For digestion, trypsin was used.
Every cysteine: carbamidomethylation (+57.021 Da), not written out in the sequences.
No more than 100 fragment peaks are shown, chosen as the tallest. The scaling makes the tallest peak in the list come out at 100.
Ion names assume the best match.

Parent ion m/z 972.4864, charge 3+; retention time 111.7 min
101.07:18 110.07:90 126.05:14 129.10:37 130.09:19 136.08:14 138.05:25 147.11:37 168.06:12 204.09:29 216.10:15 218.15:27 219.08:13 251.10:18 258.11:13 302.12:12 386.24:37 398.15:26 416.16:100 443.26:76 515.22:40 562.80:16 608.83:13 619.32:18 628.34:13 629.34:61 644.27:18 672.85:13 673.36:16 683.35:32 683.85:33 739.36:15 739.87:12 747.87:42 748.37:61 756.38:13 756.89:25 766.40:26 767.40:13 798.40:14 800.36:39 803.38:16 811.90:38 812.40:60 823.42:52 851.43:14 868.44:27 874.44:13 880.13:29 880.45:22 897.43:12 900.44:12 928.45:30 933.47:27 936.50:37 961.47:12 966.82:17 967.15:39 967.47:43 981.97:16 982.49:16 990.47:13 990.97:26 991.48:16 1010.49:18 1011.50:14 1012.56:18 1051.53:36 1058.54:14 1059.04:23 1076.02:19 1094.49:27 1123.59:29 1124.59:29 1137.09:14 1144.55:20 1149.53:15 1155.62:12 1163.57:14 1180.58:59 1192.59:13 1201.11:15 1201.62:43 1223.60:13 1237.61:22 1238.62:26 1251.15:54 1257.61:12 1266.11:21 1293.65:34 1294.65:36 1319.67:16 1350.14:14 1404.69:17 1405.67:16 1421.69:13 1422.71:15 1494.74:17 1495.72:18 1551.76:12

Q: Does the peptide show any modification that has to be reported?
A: No reportable modification.

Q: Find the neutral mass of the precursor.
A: Neutral mass: 2914.437 Da; formula: (m/z − 1.00728) × 3.

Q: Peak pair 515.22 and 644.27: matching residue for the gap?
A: The match is glutamate (E): gap 129.05, residue mass 129.04.

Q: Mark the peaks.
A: y1 +K at 147.11, y2 +A at 218.15, y4 +PA at 386.24, y5 +G at 443.26, y6 +W at 629.34, y7 +H at 766.40, y8 +G at 823.42, y9 +L at 936.50, y10 +D at 1051.53, y11 +E at 1180.58, y12 +L at 1293.65, y19^2+ at 1058.54, y21^2+ +ER at 1201.11, b3 +DYH at 416.16, b4 +V at 515.22, b5 +E at 644.27, b6 +R at 800.36, b9 +PLL at 1123.59, b10^2+ +N at 619.32, b11^2+ +Q at 683.35, b12 +E at 1494.74, b12^2+ at 747.87, b13^2+ +Q at 811.90, b14^2+ +L at 868.44, b16^2+ +ED at 990.47, y1-H2O at 129.10, y1-NH3 at 130.09, y13-NH3 at 1404.69, y21-NH3^2+ at 1192.59, b3-H2O at 398.15, b12-NH3^2+ at 739.36, b13-NH3^2+ at 803.38, b16-NH3^2+ at 981.97, a2 at 251.10, precursor-NH3^3+ at 966.82, int QE at 258.11, imm Q at 101.07, imm H at 110.07, imm Y at 136.08, b11^2+ iso1 at 683.85, b12^2+ iso1 at 748.37, b13^2+ iso1 at 812.40, precursor-NH3^3+ iso1 at 967.15, b16^2+ iso1 at 990.97, y19^2+ iso1 at 1059.04, b9 iso1 at 1124.59, y12 iso1 at 1294.65

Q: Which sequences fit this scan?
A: DYHVERPLLNQEQLEDLGHWGPAAK (99%)

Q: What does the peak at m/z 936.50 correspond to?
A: Peak at m/z 936.50, assigned y9: the last 9 residues (LGHWGPAAK), charge 1+.